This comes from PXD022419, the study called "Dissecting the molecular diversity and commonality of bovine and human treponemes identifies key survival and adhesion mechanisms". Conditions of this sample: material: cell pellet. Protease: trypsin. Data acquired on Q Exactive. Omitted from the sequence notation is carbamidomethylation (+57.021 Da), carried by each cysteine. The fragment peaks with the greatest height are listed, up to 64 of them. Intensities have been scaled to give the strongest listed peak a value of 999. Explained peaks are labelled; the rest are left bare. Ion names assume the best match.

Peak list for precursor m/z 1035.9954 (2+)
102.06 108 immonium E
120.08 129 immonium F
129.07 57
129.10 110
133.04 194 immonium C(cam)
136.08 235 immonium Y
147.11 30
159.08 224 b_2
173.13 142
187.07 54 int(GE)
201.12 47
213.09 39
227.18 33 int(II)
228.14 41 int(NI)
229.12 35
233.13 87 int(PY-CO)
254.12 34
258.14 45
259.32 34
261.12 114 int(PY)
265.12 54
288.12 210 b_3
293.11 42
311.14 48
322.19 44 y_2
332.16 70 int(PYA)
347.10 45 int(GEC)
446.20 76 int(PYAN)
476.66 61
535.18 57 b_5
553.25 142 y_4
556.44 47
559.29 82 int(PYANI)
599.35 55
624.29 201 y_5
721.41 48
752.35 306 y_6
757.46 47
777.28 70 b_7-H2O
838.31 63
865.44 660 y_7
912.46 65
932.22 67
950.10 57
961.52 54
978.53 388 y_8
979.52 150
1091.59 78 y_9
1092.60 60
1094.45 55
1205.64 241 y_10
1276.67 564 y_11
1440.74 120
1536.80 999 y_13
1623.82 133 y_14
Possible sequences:
  TGECSPYANIILQAACRF: 99%
Formula: C89H139N25O28S2; Theoretical neutral mass: 2069.9663 Da; Mass error: +4.8 ppm; Intensity explained: 77%; Bonds covered: 13 of 17